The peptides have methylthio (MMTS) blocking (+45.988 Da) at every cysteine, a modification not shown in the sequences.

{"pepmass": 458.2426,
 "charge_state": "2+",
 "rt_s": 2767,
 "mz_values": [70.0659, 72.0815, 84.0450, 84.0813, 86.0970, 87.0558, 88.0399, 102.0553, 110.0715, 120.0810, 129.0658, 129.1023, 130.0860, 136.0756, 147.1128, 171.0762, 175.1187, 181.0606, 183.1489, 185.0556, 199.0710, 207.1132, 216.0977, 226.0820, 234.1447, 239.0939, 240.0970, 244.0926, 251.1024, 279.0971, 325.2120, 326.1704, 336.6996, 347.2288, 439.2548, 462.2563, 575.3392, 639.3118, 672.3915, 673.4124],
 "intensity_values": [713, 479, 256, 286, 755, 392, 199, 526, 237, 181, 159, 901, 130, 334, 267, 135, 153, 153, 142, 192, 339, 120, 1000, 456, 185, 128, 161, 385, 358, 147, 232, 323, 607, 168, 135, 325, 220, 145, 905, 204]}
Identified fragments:
y1+ 147.1128
y2+ 234.1447
y3+ 347.2288
y4+ 462.2563
y5+ 575.3392
y6+ 672.3915
y6++ 336.6996
b2+ 244.0926
y1-H2O+ 129.1023
y1-NH3+ 130.0860
b2-H2O+ 226.0820
a1+ 87.0558
a2+ 216.0977
internal PID 326.1704
internal PIDL 439.2548
immonium P 70.0659
immonium E-H2O 84.0450
immonium K-NH3 84.0813
immonium L/I 86.0970
immonium D 88.0399
immonium E 102.0553
Best hit: NEPIDLSK, 0.99
Mods: none
Formula: C39H66N10O15
Calculated monoisotopic mass: 914.4709 Da
Bond coverage: 6 of 7
Organism: Homo sapiens
Stretches of unproven order: N1-E2

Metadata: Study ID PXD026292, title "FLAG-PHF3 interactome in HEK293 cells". Organism of origin: Homo sapiens. Conditions of this sample: strain: HEK293T; material: cells (anti-FLAG immunoprecipitate); time: 48 h after transfection. The sample was digested using trypsin. MS2 spectra: HCD, acquired on Q Exactive.